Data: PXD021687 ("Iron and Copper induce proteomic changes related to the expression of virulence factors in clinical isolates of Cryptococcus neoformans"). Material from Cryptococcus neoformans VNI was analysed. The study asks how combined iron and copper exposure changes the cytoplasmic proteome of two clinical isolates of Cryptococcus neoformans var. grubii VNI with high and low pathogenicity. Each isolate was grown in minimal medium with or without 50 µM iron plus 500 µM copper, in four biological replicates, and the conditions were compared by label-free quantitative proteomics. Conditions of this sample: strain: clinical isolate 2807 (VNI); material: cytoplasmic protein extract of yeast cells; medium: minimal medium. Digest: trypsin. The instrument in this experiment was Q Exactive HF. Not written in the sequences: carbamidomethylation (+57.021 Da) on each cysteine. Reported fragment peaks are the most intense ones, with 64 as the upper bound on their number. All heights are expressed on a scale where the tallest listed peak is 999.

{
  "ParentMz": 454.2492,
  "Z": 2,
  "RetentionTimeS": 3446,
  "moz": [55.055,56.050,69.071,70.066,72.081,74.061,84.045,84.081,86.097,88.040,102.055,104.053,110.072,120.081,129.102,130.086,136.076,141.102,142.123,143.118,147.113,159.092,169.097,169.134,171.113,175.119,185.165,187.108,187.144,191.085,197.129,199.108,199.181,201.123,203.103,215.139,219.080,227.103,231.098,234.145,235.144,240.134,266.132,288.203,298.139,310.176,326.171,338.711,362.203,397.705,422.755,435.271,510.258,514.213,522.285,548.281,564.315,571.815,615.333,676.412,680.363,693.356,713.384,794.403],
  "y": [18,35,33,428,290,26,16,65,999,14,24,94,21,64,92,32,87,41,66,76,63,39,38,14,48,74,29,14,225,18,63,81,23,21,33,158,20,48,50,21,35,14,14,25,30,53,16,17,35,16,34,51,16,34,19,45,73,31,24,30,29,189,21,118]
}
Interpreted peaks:
175.119  y1 +R
288.203  y2 +L
435.271  y3 +F
564.315  y4 +E
693.356  y5 +E
794.403  y6 +T
397.705  y6^2
215.139  b2 +IT
197.129  b2-18
326.171  b3-18
187.144  a2
203.103  int(TE-28)
231.098  int(TE)
74.061  immonium T
84.045  immonium E-18
86.097  immonium L/I
102.055  immonium E
120.081  immonium F
Top candidate: ITEEFLR
Match confidence: 99%
Molecular formula: C41H66N10O13
Monoisotopic mass: 906.4811 Da
Mass error: +3.0 ppm
Intensity explained: 49%
Bonds covered: 6 of 6
Protein: Endopolyphosphatase (CNAG_07629, J9VMD9)
Organism: Cryptococcus neoformans
Measured neutral mass: 906.484 Da